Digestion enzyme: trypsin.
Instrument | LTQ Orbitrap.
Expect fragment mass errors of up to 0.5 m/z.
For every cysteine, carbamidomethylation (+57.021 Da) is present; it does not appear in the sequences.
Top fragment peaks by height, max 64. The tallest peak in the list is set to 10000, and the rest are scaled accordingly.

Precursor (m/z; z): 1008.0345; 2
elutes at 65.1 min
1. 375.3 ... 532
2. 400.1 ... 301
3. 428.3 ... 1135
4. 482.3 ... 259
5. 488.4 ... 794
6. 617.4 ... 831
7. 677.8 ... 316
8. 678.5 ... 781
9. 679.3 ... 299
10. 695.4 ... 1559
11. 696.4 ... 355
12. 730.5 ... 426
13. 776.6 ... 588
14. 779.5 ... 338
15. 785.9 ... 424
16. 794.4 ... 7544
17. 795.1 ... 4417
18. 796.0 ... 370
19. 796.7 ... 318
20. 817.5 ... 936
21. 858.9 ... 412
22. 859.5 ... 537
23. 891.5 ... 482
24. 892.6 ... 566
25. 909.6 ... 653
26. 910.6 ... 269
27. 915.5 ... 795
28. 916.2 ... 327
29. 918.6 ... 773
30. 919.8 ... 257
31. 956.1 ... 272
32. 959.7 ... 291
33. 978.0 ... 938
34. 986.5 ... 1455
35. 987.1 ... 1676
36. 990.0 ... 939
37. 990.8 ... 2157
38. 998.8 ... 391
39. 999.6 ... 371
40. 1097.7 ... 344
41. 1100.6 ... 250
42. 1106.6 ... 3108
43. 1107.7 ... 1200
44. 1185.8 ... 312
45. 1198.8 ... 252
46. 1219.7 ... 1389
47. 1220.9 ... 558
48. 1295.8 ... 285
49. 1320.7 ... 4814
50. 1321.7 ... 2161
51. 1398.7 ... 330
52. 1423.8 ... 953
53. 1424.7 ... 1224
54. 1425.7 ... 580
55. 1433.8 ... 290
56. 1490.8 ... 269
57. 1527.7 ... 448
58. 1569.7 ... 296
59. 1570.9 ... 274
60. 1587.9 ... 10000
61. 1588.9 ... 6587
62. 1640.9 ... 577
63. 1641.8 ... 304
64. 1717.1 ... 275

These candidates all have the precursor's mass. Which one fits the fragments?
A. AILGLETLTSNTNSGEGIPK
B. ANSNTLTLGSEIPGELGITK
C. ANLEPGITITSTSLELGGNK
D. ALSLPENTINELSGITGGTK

Best fit: C

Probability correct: 99%
Assigned peaks: 1587.9 is y16; 794.4 is y16^2+; 1588.9 is y16 isotope; 1320.7 is y13; 1106.6 is y11; 1321.7 is y13 isotope; 695.4 is b7; 1219.7 is y12; 1107.7 is y11 isotope; 428.3 is b4; 817.5 is y8; 617.4 is y6; 915.5 is y18^2+; 488.4 is y5; 678.5 is b7-NH3; 918.6 is y9; 909.6 is b9; 1640.9 is b16; 892.6 is b9-NH3; 1220.9 is y12 isotope; 375.3 is y4; 891.5 is b9-H2O; 1527.7 is b15; 730.5 is y7; 696.4 is b7 isotope; 1097.7 is b11; 779.5 is b8-NH3; 1398.7 is b14; 1641.8 is b16 isotope; 679.3 is b7-NH3 isotope; 1433.8 is y14; 1717.1 is y17; 910.6 is b9 isotope; 1490.8 is y15; 919.8 is y9 isotope; 1198.8 is b12